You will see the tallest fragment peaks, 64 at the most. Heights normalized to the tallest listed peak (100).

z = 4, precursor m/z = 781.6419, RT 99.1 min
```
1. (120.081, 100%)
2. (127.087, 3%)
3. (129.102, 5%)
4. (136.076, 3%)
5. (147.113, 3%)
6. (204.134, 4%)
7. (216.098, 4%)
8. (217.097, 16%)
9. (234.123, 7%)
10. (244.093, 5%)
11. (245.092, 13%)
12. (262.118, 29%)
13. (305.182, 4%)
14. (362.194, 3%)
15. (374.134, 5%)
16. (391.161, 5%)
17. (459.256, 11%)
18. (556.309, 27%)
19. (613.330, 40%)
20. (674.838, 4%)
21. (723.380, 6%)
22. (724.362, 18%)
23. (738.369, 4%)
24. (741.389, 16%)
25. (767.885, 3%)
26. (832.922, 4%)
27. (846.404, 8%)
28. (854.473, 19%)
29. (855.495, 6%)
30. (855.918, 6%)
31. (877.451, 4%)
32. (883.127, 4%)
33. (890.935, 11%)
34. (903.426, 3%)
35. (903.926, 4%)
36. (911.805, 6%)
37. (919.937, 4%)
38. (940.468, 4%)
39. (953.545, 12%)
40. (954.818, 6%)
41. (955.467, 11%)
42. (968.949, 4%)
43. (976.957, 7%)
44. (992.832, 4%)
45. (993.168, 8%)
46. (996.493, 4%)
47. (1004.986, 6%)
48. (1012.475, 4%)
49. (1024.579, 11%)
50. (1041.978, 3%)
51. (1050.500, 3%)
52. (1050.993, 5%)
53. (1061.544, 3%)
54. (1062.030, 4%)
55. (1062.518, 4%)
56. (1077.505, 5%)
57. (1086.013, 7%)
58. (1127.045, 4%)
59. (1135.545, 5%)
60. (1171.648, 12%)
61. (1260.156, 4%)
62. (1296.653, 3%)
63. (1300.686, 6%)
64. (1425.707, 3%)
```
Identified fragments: 147.113 [y1 +K] | 204.134 [y2 +G] | 305.182 [y3 +T] | 459.256 [y5 +PG] | 556.309 [y6 +P] | 613.330 [y7 +G] | 741.389 [y8 +Q] | 854.473 [y9 +I] | 953.545 [y10 +V] | 1024.579 [y11 +A] | 1171.648 [y12 +F] | 1300.686 [y13 +E] | 911.805 [y25 3+] | 954.818 [y26 3+ +E] | 992.832 [y27 3+ +N] | 262.118 [b2 +FN] | 391.161 [b3 +E] | 976.957 [b16 2+] | 1050.500 [b17 2+ +F] | 1086.013 [b18 2+ +A] | 1135.545 [b19 2+ +V] | 940.468 [b25 3+] | 129.102 [y1-H2O] | 723.380 [y8-H2O] | 724.362 [y8-NH3] | 362.194 [y8-H2O 2+] | 245.092 [b2-NH3] | 374.134 [b3-NH3] | 903.426 [b15-H2O 2+] | 903.926 [b15-NH3 2+] | 1041.978 [b17-NH3 2+] | 1077.505 [b18-NH3 2+] | 234.123 [a2] | 216.098 [int(SQ)] | 244.093 [int(NE)] | 120.081 [imm(F)] | 136.076 [imm(Y)] | 993.168 [y27 3+ isotope] | 1050.993 [b17 2+ isotope]
Likeliest peptide: FNESQYEAYRLALTHEFAVIQGPPGTGK
Conf.: 99%
Calculated mass: 3122.5461 Da
Error: -2.4 ppm
Matched intensity: 77%
Cleavages seen: 15 of 27
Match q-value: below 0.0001
Protein's organism: Trichoplusia ni
Order not fixed by the main ion series: S4-H15, P24-G25

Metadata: organism=Trichoplusia ni. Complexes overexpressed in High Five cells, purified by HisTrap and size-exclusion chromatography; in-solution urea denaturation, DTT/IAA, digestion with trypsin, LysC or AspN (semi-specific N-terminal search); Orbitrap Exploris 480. Sample details: strain: High Five cells; material: purified recombinant human UBR4/KCMF1/CALM1 complex with copurified insect proteins; extract: HisTrap affinity and size-exclusion purification. Proteins were cut into peptides with trypsin. How were the spectra acquired? On Orbitrap Exploris 480, using HCD.